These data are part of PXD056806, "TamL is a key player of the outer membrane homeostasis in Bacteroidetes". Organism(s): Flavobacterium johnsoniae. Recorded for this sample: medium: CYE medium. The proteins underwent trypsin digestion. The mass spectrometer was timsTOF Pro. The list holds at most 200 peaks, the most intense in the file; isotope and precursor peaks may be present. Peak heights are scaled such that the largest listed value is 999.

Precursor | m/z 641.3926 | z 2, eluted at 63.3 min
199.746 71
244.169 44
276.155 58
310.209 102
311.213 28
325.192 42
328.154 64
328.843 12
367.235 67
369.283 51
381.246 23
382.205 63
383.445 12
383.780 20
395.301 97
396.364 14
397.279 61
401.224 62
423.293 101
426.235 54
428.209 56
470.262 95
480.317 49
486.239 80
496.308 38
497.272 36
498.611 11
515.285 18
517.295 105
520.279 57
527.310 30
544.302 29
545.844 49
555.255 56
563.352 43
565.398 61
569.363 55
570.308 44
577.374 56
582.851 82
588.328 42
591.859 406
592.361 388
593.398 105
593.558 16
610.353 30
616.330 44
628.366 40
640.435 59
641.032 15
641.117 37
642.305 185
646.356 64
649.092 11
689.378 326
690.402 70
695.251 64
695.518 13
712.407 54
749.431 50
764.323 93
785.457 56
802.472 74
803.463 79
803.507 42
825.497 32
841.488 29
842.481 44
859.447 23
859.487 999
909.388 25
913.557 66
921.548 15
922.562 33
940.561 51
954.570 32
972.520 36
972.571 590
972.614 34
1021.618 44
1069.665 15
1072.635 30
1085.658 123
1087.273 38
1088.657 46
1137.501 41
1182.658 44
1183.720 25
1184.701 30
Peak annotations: 244.17 -> y(2) | 310.21 -> b(3) | 311.21 -> b(3) isotope | 381.25 -> PIIG internal | 395.30 -> a(4) | 397.28 -> IIGL internal | 423.29 -> b(4) | 480.32 -> b(5) | 517.30 -> y(5) | 582.85 -> y(12)-H2O++ | 588.33 -> y(6) | 591.86 -> y(12)++ | 592.36 -> y(12)++ isotope | 593.40 -> b(6) | 689.38 -> y(7) | 802.47 -> y(8) | 841.49 -> y(9)-H2O | 859.49 -> y(9) | 954.57 -> y(10)-H2O | 972.57 -> y(10) | 1085.66 -> y(11)
Match: VPIIGLTATATPK (99%)
Theoretical neutral mass: 1280.7704 Da
Mass error: +0.2 ppm
Matched intensity: 55%
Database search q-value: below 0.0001